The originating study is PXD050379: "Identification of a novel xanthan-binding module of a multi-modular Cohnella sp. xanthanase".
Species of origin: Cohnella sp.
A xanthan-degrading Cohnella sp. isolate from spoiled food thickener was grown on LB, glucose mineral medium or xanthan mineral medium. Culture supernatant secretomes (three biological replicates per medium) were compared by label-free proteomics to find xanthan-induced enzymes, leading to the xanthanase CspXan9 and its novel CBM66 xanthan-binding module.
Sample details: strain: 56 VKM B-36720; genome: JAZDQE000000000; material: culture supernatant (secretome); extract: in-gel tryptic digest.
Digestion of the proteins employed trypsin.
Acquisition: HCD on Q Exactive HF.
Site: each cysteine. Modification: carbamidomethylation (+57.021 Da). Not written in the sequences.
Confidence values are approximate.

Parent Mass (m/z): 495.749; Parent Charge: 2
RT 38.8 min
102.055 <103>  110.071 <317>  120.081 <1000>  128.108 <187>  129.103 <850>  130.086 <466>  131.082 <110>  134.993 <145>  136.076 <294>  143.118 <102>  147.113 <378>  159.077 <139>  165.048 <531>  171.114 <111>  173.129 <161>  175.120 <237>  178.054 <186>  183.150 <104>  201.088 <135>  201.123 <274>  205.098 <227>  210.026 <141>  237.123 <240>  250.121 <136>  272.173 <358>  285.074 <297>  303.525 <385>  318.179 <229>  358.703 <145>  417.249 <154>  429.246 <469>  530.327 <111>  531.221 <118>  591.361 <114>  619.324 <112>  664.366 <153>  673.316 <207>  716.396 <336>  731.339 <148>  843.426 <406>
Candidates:
* FGLEDPNAK [very strong]
Molecular formula: C44H67N11O15; Calculated monoisotopic mass: 989.4818 Da; Matched intensity: 45%; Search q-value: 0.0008; Source protein: Extracellular solute-binding protein (KB449_22420, A0ABT6TP71); Residues: 255-263; Neutral mass: 989.483 Da; Order not shown by the fragments: E4-D5, P6-A8
Fragment assignments:
102.055 <103> [E immonium]  110.071 <317> [?]  120.081 <1000> [F immonium]  128.108 <187> [?]  129.103 <850> [y1-H2O]  130.086 <466> [y1-NH3]  131.082 <110> [?]  134.993 <145> [?]  136.076 <294> [?]  143.118 <102> [?]  147.113 <378> [y1]  159.077 <139> [?]  165.048 <531> [?]  171.114 <111> [?]  173.129 <161> [?]  175.120 <237> [?]  178.054 <186> [?]  183.150 <104> [?]  201.088 <135> [?]  201.123 <274> [y2-NH3]  205.098 <227> [b2]  210.026 <141> [?]  237.123 <240> [?]  250.121 <136> [?]  272.173 <358> [?]  285.074 <297> [?]  303.525 <385> [?]  318.179 <229> [b3]  358.703 <145> [?]  417.249 <154> [?]  429.246 <469> [y4]  530.327 <111> [?]  531.221 <118> [?]  591.361 <114> [?]  619.324 <112> [?]  664.366 <153> [?]  673.316 <207> [y6]  716.396 <336> [?]  731.339 <148> [?]  843.426 <406> [y8]